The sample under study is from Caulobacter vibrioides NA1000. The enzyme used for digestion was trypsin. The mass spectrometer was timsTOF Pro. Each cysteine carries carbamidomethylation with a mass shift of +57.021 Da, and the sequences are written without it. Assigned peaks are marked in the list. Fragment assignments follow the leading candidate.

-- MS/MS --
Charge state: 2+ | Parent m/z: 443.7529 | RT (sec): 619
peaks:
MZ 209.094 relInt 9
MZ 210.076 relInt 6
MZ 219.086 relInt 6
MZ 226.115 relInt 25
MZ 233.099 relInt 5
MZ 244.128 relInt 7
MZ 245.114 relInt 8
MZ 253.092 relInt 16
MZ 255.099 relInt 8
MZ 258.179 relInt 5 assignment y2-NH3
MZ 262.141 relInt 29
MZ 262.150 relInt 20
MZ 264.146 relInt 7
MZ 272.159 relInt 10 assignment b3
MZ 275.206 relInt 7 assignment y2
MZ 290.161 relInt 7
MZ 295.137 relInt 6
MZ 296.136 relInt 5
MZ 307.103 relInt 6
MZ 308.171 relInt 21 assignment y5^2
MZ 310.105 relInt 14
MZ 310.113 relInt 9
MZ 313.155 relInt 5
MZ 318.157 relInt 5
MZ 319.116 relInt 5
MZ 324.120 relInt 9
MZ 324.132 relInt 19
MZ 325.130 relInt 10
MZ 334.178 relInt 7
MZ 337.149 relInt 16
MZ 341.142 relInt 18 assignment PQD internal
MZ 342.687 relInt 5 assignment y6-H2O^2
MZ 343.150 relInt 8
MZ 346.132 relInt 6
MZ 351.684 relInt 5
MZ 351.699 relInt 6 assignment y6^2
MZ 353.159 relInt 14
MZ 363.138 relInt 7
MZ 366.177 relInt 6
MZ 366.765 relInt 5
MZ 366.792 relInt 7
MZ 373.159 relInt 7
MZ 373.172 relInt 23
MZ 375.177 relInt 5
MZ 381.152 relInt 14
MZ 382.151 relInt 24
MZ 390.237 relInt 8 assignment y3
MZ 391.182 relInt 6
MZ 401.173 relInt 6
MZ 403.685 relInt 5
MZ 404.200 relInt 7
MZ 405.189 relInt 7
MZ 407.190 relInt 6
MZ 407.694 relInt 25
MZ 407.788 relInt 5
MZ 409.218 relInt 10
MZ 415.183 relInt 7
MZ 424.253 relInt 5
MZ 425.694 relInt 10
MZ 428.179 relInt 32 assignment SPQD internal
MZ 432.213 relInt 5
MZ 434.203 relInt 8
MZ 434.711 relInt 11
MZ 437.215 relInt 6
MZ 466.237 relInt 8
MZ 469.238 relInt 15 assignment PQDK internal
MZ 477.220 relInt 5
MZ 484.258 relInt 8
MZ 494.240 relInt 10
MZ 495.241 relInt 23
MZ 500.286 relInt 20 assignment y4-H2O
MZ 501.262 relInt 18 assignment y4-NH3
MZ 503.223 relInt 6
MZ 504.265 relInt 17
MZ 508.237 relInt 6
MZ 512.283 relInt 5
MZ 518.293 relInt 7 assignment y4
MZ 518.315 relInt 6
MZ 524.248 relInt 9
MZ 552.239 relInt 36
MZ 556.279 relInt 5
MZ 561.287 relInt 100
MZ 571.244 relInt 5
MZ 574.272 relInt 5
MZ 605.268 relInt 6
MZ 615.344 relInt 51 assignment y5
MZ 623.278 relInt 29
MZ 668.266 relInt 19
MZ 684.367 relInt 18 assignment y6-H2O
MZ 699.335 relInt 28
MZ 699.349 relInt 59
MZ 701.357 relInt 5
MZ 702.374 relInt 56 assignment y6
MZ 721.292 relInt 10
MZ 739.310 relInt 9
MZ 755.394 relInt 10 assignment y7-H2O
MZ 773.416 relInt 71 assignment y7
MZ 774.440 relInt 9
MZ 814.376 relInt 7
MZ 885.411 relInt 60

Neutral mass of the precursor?
By the relation M = (m/z − 1.00728) × 2, M is 885.491 Da.

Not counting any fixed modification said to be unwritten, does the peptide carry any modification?
No, there is none to report.

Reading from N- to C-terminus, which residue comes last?
That is lysine (K).

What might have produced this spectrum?
IASPQDKK, 99%
Looks chimeric with: ADHGLEDK/2 at m/z 442.71, with b3 at 324.132 | b4 at 381.152 | y3 at 391.182 | y4 at 504.265 | y5 at 561.287 | b6 at 623.278